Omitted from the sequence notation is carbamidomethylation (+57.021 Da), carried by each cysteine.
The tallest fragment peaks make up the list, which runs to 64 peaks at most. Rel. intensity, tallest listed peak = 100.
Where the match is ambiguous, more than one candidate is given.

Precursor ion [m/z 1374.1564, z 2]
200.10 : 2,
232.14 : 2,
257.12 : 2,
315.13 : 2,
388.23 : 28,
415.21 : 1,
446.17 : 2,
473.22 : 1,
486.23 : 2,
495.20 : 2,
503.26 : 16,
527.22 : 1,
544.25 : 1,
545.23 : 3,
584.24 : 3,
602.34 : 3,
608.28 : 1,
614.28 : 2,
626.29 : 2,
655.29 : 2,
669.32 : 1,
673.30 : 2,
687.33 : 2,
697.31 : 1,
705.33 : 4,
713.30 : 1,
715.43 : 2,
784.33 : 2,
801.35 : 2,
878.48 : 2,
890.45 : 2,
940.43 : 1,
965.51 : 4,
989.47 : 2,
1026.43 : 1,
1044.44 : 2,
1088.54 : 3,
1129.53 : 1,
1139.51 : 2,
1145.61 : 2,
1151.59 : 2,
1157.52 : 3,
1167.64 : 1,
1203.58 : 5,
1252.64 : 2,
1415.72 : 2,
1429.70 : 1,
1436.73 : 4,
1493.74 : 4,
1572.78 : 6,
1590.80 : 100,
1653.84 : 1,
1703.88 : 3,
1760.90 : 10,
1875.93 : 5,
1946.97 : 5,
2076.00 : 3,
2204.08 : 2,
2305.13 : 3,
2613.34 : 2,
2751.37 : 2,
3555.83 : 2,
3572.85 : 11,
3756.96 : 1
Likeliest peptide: AQGWTGAEADGIPGPSTWSYLVN[+0.9840]GVGR
Est. probability: 0.99
Formula: C122H179N33O40
Precursor error: -0.2 ppm
Intensity explained: 77%
Cleavages seen: 20 of 26
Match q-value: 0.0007
Source protein: NlpC/P60 domain-containing protein (SRIMR7_26005, A0ABY3Z630)
Species: Streptomyces rimosus
Observed mass: 2746.298 Da
Order not shown by the fragments: A1-Q2, G6-A7, P15-S16, Y20-L21, G24-V25, G26-R27
Matched peaks: y15 = 1590.80 | y4 = 388.23 | y5 = 503.26 | y17 = 1760.90 | y15-H2O = 1572.78 | y19 = 1946.97 | y18 = 1875.93 | y14 = 1493.74 | y13 = 1436.73 | y9 = 965.51 | b12 = 1157.52 | y6 = 602.34 | y20 = 2076.00 | y23 = 2305.13 | y16 = 1703.88 | b6-NH3 = 584.24 | b11 = 1044.44 | b2 = 200.10 | y10 = 1151.59 | b12-H2O = 1139.51 | b3 = 257.12 | y8 = 878.48 | b7-NH3 = 655.29 | y2 = 232.14 | y5-NH3 = 486.23 | b8 = 801.35 | b8-NH3 = 784.33 | y11 = 1252.64 | y22 = 2204.08 | b5 = 544.25 | a12 = 1129.53 | internal QGWT = 473.22 | b11-H2O = 1026.43

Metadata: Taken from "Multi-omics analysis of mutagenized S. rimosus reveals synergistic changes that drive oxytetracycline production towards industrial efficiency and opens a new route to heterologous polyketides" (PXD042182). The biological material was derived from Streptomyces rimosus subsp. rimosus. Experimental condition: material: cells. Peptides were generated by digestion with trypsin. Instrument = Q Exactive HF. Fragment m/z values are singly charged equivalents where a charge could be assigned, and as recorded otherwise.